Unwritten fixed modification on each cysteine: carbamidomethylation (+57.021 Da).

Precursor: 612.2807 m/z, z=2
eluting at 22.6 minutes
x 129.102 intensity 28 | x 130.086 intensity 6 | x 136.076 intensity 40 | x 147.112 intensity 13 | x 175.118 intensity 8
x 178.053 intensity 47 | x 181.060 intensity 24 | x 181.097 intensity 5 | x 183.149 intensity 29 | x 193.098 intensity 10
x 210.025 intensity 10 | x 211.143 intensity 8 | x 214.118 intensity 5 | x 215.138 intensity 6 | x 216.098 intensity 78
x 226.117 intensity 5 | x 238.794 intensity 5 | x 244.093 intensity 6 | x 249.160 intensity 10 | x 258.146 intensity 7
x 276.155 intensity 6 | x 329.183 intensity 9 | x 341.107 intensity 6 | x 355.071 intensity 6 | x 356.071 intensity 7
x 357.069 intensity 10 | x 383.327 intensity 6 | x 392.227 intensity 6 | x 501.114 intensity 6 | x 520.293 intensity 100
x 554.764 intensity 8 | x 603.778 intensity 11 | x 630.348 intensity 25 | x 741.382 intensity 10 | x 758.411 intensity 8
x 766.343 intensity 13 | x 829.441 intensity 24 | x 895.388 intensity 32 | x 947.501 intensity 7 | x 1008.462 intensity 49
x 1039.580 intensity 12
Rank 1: SQIENDFNEK
Confidence in the match: secure
Also possible: n/a
Modified residues: none | Chemical formula: C51H78N14O21 | Calculated monoisotopic mass: 1222.5466 Da | Precursor error: +0.2 ppm | Share of listed intensity explained: 35% | Bond coverage: 5 of 9 | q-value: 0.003 | Taxon: Dictyostelium discoideum | Neutral mass: 1222.547 Da | Order taken from the database: S1-Q2, N5-N8
Assigned peaks: 129.102 y1-18; 130.086 y1-17; 147.112 y1; 216.098 b2; 258.146 y2-18; 276.155 y2; 329.183 b3; 603.778 p-17(2+); 766.343 y6; 895.388 y7; 1008.462 y8

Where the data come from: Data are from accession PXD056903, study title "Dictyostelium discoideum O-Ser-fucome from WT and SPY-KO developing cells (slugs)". Sample organism: Dictyostelium discoideum. Sample conditions: strain: AX3; genotype: wild type; treatment: immunoprecipitation with anti-O-Ser-fucose antibody; extract: anti-FOS immunoprecipitate. The proteins had been digested by trypsin. MS/MS on Q Exactive Plus, fragmentation by HCD.